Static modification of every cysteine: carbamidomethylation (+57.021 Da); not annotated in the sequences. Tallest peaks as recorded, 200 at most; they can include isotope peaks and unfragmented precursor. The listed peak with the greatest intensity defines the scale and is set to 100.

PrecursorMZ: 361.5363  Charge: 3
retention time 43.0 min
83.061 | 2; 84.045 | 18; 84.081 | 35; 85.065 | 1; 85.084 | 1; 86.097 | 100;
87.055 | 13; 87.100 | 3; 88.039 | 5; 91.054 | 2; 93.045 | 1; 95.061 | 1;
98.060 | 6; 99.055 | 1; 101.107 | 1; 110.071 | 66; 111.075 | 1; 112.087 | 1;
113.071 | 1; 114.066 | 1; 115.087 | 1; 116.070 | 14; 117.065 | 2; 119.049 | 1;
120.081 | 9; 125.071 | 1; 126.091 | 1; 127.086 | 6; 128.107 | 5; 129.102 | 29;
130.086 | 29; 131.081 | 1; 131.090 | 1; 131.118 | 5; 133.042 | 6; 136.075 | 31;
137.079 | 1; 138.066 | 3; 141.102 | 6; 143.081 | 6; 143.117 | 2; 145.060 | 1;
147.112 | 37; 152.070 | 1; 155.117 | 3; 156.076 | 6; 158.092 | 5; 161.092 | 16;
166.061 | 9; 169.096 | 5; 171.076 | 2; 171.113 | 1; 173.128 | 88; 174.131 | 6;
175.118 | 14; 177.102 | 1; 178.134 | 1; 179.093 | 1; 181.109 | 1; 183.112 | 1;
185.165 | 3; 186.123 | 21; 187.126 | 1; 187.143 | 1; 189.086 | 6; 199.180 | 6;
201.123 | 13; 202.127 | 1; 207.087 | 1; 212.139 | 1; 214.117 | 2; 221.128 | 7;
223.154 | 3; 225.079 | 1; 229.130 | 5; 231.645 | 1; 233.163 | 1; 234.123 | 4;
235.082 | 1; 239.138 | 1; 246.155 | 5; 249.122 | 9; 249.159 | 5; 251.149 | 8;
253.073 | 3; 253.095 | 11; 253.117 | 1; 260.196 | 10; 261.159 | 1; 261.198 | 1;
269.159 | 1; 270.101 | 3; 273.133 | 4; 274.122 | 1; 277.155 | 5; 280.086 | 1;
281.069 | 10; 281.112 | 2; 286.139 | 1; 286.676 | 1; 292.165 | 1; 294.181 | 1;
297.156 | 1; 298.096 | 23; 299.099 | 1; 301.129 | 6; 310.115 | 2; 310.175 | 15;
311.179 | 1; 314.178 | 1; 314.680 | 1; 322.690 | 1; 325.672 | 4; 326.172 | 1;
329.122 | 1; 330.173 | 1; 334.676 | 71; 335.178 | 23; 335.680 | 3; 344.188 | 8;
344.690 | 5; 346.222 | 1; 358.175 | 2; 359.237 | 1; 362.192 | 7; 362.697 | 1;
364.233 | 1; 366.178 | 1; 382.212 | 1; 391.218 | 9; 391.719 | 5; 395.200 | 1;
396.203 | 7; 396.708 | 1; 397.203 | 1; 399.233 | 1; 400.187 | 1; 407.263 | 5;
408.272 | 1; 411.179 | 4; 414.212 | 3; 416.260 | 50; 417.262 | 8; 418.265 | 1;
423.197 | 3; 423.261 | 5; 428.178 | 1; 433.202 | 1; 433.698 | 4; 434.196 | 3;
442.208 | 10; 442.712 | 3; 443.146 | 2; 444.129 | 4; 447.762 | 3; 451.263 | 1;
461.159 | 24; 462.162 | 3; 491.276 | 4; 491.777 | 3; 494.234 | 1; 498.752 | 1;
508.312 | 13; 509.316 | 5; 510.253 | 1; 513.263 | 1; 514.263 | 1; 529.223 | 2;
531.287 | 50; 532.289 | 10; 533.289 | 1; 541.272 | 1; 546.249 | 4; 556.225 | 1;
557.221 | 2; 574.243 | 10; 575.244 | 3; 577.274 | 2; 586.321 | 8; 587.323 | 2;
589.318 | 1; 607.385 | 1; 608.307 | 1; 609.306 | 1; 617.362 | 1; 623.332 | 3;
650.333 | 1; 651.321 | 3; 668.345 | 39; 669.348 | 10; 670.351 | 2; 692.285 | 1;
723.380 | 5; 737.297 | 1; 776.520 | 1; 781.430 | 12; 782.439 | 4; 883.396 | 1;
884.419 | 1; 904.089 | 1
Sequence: TSLIHDGLAR (almost certain, 99%)
Modified residues: none | Mass error: -0.9 ppm | Cleavages seen: 9 of 9 | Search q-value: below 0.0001 | Protein match: 40S ribosomal protein S12 (MEDL_8657, A0A8S3QDN3) | Species: Mytilus edulis | Stretches of unproven order: none
Identified fragments: y1 175.118, y2 246.155, y3 359.237, y4 416.260, y5 531.287, y6 668.345, y6^2 334.676, y7 781.430, y7^2 391.218, y8^2 447.762, y9^2 491.276, b2 189.086, y1-NH3 158.092, y2-NH3 229.130, y4-NH3 399.233, y5-NH3 514.263, y6-H2O 650.333, y6-NH3 651.321, y6-H2O^2 325.672, y7-H2O^2 382.212, b2-H2O 171.076, a2 161.092, int DGL 286.139, int HDG 310.115, int LIH 364.233, int IHD 366.178, int IHDG 423.197, int SLIH 451.263, L/I immonium 86.097, D immonium 88.039, H immonium 110.071, R-NH3 immonium 112.087, L/I immonium M+1 87.100, H immonium M+1 111.075, y6-H2O^2 M+1 326.172, y6^2 M+1 335.178, y6^2 M+2 335.680, y7^2 M+1 391.719, y4 M+1 417.262, y4 M+2 418.265, y9^2 M+1 491.777, y5 M+1 532.289, y5 M+2 533.289, y6 M+1 669.348, y6 M+2 670.351, y7 M+1 782.439

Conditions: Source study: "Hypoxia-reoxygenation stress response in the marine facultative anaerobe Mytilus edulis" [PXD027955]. Source organism: Mytilus edulis. Sample details: material: digestive gland mitochondria; extract: phosphoprotein enrichment; treatment: normoxic control. Enzyme: trypsin. The instrument was Q Exactive.